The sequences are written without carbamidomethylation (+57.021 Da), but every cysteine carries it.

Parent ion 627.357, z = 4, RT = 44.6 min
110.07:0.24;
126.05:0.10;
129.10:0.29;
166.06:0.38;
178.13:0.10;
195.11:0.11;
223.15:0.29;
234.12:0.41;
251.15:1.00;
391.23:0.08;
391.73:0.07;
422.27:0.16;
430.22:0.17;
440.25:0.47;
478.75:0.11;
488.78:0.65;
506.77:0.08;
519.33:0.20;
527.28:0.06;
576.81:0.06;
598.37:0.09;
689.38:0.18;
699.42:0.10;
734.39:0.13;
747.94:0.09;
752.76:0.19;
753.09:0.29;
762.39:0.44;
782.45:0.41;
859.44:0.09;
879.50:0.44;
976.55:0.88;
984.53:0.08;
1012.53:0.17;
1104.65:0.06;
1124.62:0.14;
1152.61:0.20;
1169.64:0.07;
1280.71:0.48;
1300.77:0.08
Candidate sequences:
- LHPGREGPPAPPPVKPPPSPVNIR - 0.90
Modifications: none
Chemical formula: C115H184N34O29
Calculated mass: 2505.3968 Da
Source protein: WAS/WASL-interacting protein family member 2 (WIPF2, Q8TF74)
Taxon: Homo sapiens
Order not shown by the fragments: L1-H2, P3-A10, P13-V14, P18-S19, P20-R24
Assigned peaks: 110.07: imm(H), 195.11: int(PP), 223.15: a2, 251.15: b2, 391.23: int(PPPV), 391.73: y7^2, 422.27: int(PPVK), 440.25: y8^2, 488.78: y9^2, 506.77: b10^2, 519.33: int(PPPVK), 598.37: y5, 699.42: y13^2, 747.94: y14^2, 752.76: y22^3, 753.09: y22^3 13C, 782.45: y7, 879.50: y8, 976.55: y9, 984.53: a10, 1012.53: b10, 1104.65: y10, 1300.77: y12

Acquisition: The sample material stems from Homo sapiens. Sample conditions: strain: HEK293; material: cells; method: SILAC labelling; fraction: 03. Proteolysis was carried out with trypsin. Dissociation method: HCD.